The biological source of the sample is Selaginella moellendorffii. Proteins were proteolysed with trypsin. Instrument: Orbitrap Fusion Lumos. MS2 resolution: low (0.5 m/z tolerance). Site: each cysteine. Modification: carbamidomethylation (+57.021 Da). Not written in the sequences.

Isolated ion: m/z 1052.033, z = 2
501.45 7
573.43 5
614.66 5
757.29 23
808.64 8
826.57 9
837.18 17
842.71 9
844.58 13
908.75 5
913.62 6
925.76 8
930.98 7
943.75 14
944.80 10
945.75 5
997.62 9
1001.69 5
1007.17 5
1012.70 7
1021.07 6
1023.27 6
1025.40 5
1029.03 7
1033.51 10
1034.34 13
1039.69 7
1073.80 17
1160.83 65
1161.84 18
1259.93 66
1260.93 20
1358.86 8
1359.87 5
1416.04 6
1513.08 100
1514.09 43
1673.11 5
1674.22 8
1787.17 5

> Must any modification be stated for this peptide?
No, nothing to report.

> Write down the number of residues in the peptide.
The peptide is 20 residues long.

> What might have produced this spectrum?
1. LESTCPGVVSCADILALAAR (prob. 99%)

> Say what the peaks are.
501.45: y5
573.43: b5-H2O
614.66: y6
757.29: y15^2
826.57: b8-H2O
837.18: y16^2
842.71: y8
844.58: b8
913.62: y9
925.76: b9-H2O
943.75: b9
944.80: b9+i
1012.70: b10-H2O
1073.80: y10
1160.83: y11
1161.84: y11+i
1259.93: y12
1260.93: y12+i
1358.86: y13
1359.87: y13+i
1416.04: y14
1513.08: y15
1514.09: y15+i
1673.11: y16
1674.22: b16
1787.17: b17

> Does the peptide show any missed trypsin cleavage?
Count: 0.

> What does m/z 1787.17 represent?
At m/z 1787.17 the ion is b17, which denotes the first 17 residues (LESTCPGVVSCADILAL), charge 1+.

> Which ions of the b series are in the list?
b8, b9, b16 and b17.

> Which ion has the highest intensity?
Identity of m/z 1513.08: y15 - the last 15 residues (PGVVSCADILALAAR), charge 1+.